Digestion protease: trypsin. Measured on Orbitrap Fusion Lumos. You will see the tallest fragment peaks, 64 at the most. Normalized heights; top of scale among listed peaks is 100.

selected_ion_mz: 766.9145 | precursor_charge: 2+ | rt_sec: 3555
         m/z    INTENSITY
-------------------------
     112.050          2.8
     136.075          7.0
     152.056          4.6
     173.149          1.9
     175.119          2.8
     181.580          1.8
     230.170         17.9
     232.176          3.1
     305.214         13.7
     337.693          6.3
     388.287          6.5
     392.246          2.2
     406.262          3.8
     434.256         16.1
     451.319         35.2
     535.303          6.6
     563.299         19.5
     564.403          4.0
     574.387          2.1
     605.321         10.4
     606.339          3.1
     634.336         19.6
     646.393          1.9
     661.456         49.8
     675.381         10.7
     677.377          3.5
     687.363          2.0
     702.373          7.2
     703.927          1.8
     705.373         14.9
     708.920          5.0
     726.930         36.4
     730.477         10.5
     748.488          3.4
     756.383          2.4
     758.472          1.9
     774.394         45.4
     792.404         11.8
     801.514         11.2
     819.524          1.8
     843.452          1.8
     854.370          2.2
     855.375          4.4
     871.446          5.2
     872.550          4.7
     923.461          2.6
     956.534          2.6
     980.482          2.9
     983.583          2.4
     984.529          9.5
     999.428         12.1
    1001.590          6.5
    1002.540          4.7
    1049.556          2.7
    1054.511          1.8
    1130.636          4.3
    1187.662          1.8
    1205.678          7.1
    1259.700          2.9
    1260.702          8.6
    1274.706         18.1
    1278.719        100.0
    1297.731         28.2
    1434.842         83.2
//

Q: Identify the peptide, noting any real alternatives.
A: (+304.21)-EEAAS(+79.97)PLK(+304.21)
Confidence: 0.99

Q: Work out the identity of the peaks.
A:
y3	661.456
b5-H3PO4	774.394
y1	451.319
b3	634.336
b2	563.299
b1	434.256
b4	705.373
tag ion	305.214
y5-H3PO4	801.514
y4-H3PO4	730.477
b7-H3PO4	984.529
a2	535.303
y7-H3PO4	1001.590
b6-H3PO4	871.446
y6-H3PO4	872.550
y2	564.403
a1	406.262
a4	677.377
a3	606.339
b4-H2O	687.363

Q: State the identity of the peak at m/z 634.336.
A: You are looking at b3 at m/z 634.336, which corresponds to the first 3 residues (EEA), charge 1+.